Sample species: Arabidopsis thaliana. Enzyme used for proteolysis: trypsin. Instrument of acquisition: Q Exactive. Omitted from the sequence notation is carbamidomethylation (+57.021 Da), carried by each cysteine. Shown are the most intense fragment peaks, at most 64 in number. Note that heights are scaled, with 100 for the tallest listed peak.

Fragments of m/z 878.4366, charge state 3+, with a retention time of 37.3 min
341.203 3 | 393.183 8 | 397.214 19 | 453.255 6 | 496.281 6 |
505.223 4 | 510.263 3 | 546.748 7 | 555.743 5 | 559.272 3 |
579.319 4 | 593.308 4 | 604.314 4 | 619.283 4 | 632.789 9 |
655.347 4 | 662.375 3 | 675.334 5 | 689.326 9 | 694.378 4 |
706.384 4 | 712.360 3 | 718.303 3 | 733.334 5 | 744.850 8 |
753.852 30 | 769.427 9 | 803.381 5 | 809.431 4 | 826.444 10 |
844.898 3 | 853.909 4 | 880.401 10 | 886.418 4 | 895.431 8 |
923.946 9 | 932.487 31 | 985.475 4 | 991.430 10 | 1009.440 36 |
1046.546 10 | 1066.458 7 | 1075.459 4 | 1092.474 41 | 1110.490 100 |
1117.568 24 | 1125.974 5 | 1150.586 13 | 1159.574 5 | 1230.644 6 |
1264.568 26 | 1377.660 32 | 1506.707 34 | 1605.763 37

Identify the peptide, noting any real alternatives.
TPGHPENFETPGIEVTTGPLGQGIAN (confident, 99%)

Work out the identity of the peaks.
y8	769.43
y9	826.44
b4	393.18
b6	619.28
b7	733.33
b8	880.40
b9	1009.44
b9^2+	505.22
b10	1110.49
b10^2+	555.74
b12	1264.57
b12^2+	632.79
b13	1377.66
b13^2+	689.33
b14	1506.71
b14^2+	753.85
b15	1605.76
b15^2+	803.38
b16^2+	853.91
y7-17	655.35
y9-17	809.43
b9-18	991.43
b10-18	1092.47
b10-18^2+	546.75
b14-18^2+	744.85
b16-18^2+	844.90
b17-18^2+	895.43
b18-18^2+	923.95
internal PGIEV	496.28
internal PENFET	718.30

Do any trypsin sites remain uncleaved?
No missed cleavages.

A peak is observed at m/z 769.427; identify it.
m/z 769.427 = y8; the last 8 residues (PLGQGIAN), charge 1+.